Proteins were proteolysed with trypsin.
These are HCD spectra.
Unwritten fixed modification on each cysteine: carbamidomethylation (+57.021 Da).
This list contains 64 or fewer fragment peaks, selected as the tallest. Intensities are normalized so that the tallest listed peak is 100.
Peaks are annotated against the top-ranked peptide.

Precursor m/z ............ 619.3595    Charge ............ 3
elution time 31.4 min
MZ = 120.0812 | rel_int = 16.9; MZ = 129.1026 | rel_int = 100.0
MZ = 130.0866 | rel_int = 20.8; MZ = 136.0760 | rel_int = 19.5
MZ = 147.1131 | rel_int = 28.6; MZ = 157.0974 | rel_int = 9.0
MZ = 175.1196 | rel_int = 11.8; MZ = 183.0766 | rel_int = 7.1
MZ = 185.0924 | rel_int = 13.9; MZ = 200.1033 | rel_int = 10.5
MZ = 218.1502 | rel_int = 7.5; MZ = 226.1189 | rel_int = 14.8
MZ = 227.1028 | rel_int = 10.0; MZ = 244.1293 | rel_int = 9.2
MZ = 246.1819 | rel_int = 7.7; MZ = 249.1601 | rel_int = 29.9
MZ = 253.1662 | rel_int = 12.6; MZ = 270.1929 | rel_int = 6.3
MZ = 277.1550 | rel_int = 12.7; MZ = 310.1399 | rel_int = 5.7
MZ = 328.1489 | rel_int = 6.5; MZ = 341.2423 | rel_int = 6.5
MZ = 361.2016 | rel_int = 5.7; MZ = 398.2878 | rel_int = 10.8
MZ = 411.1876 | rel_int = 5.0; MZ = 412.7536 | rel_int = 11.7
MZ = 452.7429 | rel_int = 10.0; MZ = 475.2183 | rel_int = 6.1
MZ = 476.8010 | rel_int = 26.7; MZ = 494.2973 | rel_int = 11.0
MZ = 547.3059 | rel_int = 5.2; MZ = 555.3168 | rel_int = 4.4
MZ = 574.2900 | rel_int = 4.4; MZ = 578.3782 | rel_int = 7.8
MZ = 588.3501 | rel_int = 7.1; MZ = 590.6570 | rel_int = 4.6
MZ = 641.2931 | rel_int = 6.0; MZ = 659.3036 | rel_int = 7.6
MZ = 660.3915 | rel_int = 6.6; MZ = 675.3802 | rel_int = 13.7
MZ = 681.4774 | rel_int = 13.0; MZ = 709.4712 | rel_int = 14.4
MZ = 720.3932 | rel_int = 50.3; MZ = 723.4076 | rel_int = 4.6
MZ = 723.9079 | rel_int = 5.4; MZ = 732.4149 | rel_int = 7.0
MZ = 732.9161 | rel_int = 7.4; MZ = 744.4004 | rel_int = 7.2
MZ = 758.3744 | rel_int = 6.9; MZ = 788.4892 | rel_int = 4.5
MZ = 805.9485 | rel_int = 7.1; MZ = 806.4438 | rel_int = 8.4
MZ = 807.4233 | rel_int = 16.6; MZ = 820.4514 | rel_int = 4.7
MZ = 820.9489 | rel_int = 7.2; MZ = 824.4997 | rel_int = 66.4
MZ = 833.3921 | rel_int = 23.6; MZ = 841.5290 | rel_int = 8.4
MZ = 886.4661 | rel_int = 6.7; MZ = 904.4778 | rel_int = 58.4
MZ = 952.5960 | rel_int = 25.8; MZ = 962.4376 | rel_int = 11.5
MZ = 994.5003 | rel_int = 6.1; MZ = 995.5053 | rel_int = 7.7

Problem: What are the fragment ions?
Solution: 147.1131 y1 | 246.1819 y2 | 494.2973 y4 | 720.3932 y6 | 807.4233 y7 | 904.4778 y8 | 452.7429 y8++ | 270.1929 b2 | 398.2878 b3 | 709.4712 b6 | 824.4997 b7 | 412.7536 b7++ | 952.5960 b8 | 476.8010 b8++ | 732.4149 b13++ | 805.9485 b14++ | 129.1026 y1-H2O | 130.0866 y1-NH3 | 886.4661 y8-H2O | 253.1662 b2-NH3 | 578.3782 b5-H2O | 723.4076 b13-H2O++ | 723.9079 b13-NH3++ | 681.4774 a6 | 157.0974 internal PS-CO | 185.0924 internal PS | 227.1028 internal PE | 244.1293 internal DK | 310.1399 internal PET-H2O | 328.1489 internal PET | 411.1876 internal PSPE | 475.2183 internal PETF | 555.3168 internal PTLDK | 574.2900 internal PETFV | 659.3036 internal PSPETF | 120.0812 immonium F | 732.9161 b13++ 13C | 806.4438 b14++ 13C

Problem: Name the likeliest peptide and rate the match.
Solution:
* IRKPTLDKPSPETFVK [very high]

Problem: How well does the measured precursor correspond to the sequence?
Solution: Compared with the calculated m/z (619.3595), the error amounts to 0.0 ppm.

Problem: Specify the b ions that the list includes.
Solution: b2, b3, b6, b7, b8, b13 and b14.

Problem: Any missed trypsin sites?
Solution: The enzyme failed to cut after R2, giving a count of 1.

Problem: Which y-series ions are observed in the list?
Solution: y1, y2, y4, y6, y7 and y8.